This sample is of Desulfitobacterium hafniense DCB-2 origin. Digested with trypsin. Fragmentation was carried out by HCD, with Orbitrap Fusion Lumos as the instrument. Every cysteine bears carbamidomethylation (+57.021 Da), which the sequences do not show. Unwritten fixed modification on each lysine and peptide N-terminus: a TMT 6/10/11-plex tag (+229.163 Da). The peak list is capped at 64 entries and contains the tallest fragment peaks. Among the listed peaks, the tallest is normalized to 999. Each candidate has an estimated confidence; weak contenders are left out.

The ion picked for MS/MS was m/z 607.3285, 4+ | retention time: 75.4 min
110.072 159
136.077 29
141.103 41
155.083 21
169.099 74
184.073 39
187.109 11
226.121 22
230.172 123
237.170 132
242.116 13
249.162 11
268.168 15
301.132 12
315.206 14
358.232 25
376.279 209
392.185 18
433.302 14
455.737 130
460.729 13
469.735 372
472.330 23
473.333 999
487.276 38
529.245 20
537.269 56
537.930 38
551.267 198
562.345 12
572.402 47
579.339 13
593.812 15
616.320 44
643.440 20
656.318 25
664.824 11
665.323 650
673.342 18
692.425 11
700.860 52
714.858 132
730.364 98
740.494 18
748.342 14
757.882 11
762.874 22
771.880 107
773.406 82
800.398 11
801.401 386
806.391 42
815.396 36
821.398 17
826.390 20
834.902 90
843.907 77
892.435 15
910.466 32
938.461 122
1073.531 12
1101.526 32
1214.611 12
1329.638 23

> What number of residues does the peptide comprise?
Number of residues: 19.

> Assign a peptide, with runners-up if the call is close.
1. QEEGGAHYLDVNSGPAVPK (prob. 0.99)

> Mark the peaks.
y2 473.333 | b10²⁺ 665.323 | b6 801.401 | b7²⁺ 469.735 | y1 376.279 | b8²⁺ 551.267 | Imm-H 110.072 | b11²⁺ 714.858 | y2²⁺ 237.170 | tag ion 230.172 | b7 938.461 | b12²⁺ 771.880 | b5 730.364 | b14-H2O²⁺ 834.902 | a6 773.406 | b14²⁺ 843.907 | int PA 169.099 | y3 572.402 | b3 616.320 | b13-H2O²⁺ 806.391 | int PA-CO 141.103 | b2 487.276 | b13²⁺ 815.396 | a7 910.466 | b8 1101.526 | Imm-Y 136.077 | b4-NH3 656.318 | b1 358.232 | b10 1329.638 | b12-H2O²⁺ 762.874 | int GPA 226.121 | int GP 155.083 | int HYLD 529.245 | y4 643.440 | int YLD 392.185 | y5 740.494 | b4 673.342 | int PAV 268.168 | b15²⁺ 892.435 | int SGP 242.116 | b7-H2O²⁺ 460.729 | a8 1073.531 | b9 1214.611 | int HY 301.132

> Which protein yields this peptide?
Dihydropteroate synthase DHPS (Dhaf_2792, B8FX97), residues 34 to 52.

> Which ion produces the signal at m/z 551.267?
The peak at m/z 551.267 is b8²⁺: the first 8 residues (QEEGGAHY), charge 2+.